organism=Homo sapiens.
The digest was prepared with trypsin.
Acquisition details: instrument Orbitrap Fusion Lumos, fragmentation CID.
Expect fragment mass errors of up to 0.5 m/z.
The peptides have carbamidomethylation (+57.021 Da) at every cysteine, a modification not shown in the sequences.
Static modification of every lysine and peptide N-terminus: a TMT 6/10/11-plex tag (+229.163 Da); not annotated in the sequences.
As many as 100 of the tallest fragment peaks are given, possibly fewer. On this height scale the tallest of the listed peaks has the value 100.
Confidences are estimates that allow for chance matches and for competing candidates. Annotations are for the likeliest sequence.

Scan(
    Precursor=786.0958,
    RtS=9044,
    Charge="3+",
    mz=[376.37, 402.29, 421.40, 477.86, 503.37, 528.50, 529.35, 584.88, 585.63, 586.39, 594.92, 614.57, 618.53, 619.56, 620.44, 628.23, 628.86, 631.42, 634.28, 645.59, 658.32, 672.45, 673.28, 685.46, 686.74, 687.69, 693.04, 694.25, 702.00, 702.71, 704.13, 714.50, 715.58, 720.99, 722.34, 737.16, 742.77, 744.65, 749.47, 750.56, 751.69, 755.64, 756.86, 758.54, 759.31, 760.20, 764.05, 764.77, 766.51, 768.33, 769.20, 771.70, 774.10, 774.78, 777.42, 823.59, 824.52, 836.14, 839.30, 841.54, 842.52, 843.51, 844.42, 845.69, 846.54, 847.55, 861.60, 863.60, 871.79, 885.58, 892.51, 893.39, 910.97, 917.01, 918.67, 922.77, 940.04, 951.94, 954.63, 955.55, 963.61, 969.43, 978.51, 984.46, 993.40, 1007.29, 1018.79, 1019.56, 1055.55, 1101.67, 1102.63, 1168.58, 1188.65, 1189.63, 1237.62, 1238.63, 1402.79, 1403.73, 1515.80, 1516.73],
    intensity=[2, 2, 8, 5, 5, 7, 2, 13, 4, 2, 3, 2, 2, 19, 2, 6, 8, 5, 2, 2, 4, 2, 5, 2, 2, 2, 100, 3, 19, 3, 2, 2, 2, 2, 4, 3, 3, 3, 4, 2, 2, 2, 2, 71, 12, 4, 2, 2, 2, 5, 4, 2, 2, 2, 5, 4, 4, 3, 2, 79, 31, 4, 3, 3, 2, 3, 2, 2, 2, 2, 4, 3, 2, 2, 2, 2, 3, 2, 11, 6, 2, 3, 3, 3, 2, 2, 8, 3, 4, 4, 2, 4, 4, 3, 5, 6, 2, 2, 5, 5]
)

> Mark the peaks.
* 503.37 = y4
* 631.42 = y5
* 841.54 = y7
* 954.63 = y8
* 477.86 = y8^2
* 1101.67 = y9
* 1188.65 = y10
* 594.92 = y10^2
* 777.42 = b5
* 892.51 = b6
* 1055.55 = b7
* 1168.58 = b8
* 584.88 = b8^2
* 1402.79 = b10
* 702.00 = b10^2
* 1515.80 = b11
* 758.54 = b11^2
* 823.59 = y7-H2O
* 824.52 = y7-NH3
* 619.56 = b9-H2O^2
* 693.04 = b10-H2O^2
* 842.52 = y7+i
* 893.39 = b6+i
* 955.55 = y8+i
* 1102.63 = y9+i
* 1189.63 = y10+i
* 1403.73 = b10+i
* 1516.73 = b11+i

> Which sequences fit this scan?
VTEAFDYLSFLPLQTVQR
Reliability: 0.99

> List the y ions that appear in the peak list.
y4, y5, y7, y8, y9 and y10.